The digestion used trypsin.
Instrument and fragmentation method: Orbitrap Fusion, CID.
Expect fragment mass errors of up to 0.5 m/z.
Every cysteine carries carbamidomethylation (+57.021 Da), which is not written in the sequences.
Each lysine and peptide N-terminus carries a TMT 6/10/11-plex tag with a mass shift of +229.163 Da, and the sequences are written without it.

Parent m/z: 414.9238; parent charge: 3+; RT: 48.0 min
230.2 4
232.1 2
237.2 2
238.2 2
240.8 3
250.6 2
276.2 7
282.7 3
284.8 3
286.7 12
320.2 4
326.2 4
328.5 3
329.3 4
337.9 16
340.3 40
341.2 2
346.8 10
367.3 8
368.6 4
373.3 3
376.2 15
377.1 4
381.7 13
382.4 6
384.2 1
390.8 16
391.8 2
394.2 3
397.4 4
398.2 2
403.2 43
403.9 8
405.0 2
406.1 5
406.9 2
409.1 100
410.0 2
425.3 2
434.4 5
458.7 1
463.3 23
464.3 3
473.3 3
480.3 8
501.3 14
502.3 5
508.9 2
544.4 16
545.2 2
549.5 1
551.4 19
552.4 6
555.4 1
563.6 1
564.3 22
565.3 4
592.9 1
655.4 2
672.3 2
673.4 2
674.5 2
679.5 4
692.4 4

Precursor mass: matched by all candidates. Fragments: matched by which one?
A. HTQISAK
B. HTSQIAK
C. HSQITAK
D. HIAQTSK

D = HIAQTSK.

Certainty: very strong
Peaks accounted for: 337.9 [y4-H2O^2], 340.3 [b4^2], 346.8 [y4^2], 367.3 [b1], 376.2 [y1], 377.1 [y1 isotope], 390.8 [b5^2], 409.1 [precursor-H2O^3], 463.3 [y2], 464.3 [y2 isotope], 480.3 [b2], 551.4 [b3], 552.4 [b3 isotope], 564.3 [y3], 565.3 [y3 isotope], 679.5 [b4], 692.4 [y4]